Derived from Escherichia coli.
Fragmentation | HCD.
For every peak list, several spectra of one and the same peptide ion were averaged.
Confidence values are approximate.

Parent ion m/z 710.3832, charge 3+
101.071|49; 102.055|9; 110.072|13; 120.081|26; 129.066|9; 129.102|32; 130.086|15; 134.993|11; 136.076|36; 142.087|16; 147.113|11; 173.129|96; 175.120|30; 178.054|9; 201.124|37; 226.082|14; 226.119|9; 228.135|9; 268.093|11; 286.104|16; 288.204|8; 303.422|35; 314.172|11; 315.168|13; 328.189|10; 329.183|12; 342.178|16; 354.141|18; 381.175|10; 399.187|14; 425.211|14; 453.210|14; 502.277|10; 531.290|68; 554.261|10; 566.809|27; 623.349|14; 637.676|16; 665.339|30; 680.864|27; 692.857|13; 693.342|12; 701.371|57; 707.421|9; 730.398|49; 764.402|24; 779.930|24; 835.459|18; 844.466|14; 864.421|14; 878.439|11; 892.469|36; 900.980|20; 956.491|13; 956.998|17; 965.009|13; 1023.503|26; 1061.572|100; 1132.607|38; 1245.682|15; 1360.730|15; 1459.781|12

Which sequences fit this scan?
SLQNQVVDIAPEQYQKLR
Confidence: 0.99

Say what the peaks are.
175.120 = y1; 288.204 = y2; 707.421 = y5; 1061.572 = y8; 531.290 = y8 2+; 1132.607 = y9; 566.809 = y9 2+; 1245.682 = y10; 623.349 = y10 2+; 1360.730 = y11; 680.864 = y11 2+; 1459.781 = y12; 730.398 = y12 2+; 779.930 = y13 2+; 900.980 = y15 2+; 965.009 = y16 2+; 201.124 = b2; 329.183 = b3; 892.469 = y15-NH3 2+; 956.491 = y16-NH3 2+; 425.211 = b4-H2O; 554.261 = b5-NH3; 173.129 = a2; 228.135 = internal-QV; 314.172 = internal-VVD; 328.189 = internal-VDI; 342.178 = internal-NQV; 101.071 = Imm-Q; 102.055 = Imm-E; 136.076 = Imm-Y; 956.998 = y16-NH3 2+ isotope

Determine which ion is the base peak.
At m/z 1061.572: y8, corresponding to the last 8 residues (PEQYQKLR), charge 1+.